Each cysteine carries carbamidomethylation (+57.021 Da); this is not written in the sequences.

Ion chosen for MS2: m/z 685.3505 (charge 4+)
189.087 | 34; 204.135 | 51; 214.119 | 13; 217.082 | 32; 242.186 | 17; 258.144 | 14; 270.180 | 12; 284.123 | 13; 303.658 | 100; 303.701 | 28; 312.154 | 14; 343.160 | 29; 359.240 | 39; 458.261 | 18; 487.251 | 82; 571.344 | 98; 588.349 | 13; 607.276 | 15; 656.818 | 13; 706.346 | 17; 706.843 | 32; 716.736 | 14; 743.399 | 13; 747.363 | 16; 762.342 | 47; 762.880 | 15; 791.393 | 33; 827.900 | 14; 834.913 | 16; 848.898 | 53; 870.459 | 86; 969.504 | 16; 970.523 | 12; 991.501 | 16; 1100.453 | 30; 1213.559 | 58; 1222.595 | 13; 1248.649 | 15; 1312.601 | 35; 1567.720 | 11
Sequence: none found
Precursor neutral mass: 2737.373 Da

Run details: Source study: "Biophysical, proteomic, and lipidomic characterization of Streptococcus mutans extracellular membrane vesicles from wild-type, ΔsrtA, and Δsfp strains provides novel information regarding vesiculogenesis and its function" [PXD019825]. In terms of species, the sample is from Streptococcus mutans serotype C. The sample: material: cytoplasmic membrane; medium: Terleckyj defined medium; genotype: wild type. The peptides come from proteins digested with trypsin. The experiment used Q Exactive HF as its mass spectrometer.